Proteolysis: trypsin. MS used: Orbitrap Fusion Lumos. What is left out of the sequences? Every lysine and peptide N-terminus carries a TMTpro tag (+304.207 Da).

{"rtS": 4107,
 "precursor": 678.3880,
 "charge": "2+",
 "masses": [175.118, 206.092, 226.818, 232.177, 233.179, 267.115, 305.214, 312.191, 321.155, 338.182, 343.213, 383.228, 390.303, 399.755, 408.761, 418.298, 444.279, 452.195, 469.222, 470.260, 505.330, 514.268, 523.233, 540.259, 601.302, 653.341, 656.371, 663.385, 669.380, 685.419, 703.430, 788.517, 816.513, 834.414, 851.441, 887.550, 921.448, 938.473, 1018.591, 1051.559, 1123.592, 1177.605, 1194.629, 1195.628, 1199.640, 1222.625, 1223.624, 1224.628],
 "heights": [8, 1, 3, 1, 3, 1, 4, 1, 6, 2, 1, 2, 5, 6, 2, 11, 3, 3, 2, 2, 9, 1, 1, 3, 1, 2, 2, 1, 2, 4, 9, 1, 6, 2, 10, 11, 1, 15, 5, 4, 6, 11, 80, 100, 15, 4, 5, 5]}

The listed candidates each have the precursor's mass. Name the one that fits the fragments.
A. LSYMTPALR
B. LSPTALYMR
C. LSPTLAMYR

The answer is C. Matches among the b and y ions: 5 for A, 9 for B and 13 for C.

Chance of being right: 99%
Peak assignments:
ion	m/z
y_1+	175.12
y_2+	338.18
y_3+	469.22
y_4+	540.26
y_5+	653.34
y_7+	851.44
y_8+	938.47
b_1+	418.30
b_2+	505.33
b_4+	703.43
b_5+	816.51
b_6+	887.55
b_7+	1018.59
y_2-NH3+	321.16
y_3-NH3+	452.20
y_4-NH3+	523.23
y_7-NH3+	834.41
y_8-NH3+	921.45
b_4-H2O+	685.42
a_1+	390.30
a_5+	788.52
prec-H2O++	669.38
internal PTL	312.19
internal PTLA	383.23
internal PTLAM	514.27
cleaved tag	305.21